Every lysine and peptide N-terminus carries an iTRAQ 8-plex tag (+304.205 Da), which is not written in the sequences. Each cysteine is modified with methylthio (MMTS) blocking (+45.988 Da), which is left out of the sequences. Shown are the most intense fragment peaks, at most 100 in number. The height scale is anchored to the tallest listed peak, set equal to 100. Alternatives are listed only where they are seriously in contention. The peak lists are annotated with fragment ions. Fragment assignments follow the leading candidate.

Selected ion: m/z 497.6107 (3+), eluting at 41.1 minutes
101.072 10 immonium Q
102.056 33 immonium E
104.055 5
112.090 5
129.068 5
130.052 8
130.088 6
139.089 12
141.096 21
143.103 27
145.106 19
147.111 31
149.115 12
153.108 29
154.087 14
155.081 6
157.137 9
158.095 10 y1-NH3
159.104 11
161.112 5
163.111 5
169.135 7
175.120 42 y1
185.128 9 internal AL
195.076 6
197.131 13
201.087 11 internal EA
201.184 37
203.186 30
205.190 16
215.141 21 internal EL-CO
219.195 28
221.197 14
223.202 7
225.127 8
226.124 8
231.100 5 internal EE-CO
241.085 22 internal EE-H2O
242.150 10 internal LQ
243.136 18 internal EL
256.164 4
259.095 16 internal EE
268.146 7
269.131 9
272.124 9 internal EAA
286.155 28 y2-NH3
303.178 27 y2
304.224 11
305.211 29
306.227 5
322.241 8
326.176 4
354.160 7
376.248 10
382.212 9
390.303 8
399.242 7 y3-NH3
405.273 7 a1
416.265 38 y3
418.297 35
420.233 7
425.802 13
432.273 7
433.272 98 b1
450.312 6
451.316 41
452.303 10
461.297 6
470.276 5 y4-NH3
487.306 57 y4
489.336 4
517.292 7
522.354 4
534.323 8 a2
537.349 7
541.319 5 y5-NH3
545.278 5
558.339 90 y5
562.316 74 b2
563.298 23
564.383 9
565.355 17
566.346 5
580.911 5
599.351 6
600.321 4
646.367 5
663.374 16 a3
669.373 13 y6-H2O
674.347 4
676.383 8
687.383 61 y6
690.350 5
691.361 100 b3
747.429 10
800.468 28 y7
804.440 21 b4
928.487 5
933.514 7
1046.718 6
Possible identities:
1. QEELEAALQR - high
Elemental formula: C56[13C]7H107N18[15N]O22
Precursor mass error: +4.0 ppm
Intensity explained: 53%
Cleavages seen: 9 of 9
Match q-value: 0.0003
Protein: Keratin, type II cytoskeletal 7 (KRT7, P08729)
Residues: 354-363
Organism: Homo sapiens

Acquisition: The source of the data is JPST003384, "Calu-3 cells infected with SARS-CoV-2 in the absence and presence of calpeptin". The sample derives from Homo sapiens. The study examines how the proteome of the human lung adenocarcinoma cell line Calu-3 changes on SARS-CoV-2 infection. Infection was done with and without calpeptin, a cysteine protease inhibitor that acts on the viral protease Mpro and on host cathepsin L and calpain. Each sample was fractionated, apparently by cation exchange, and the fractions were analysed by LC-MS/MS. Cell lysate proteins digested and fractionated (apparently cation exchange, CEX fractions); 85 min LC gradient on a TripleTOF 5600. Sample conditions: strain: Calu-3; material: cells. Proteins were cut into peptides with trypsin. MS/MS acquired on TripleTOF 5600.